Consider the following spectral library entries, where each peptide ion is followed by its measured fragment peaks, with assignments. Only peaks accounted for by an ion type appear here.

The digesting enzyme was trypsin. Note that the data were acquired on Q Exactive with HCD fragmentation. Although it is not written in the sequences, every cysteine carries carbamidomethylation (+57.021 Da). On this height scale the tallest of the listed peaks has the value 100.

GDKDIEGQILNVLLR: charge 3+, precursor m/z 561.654
158.092 8 y1-NH3
175.119 40 y1
186.087 16 int GQ
186.123 8 int NV-CO
199.180 12 int IL-CO
201.123 10 int DI-CO
214.118 8 int NV
227.175 8 int IL
229.118 5 int DI
271.176 10 y2-NH3
283.140 5 b3-H2O
288.202 17 y2
327.202 11 int LNV
384.260 6 y3-NH3
398.166 7 b4-H2O
401.286 34 y3
416.177 13 b4
500.355 28 y4
529.260 14 b5
597.370 10 y5-NH3
614.397 100 y5
640.293 7 b6-H2O
658.302 19 b6
710.453 7 y6-NH3
715.327 7 b7
727.481 75 y6
826.358 8 b8-NH3
840.565 26 y7
843.383 34 b8
956.466 14 b9
Reliability: high, 99%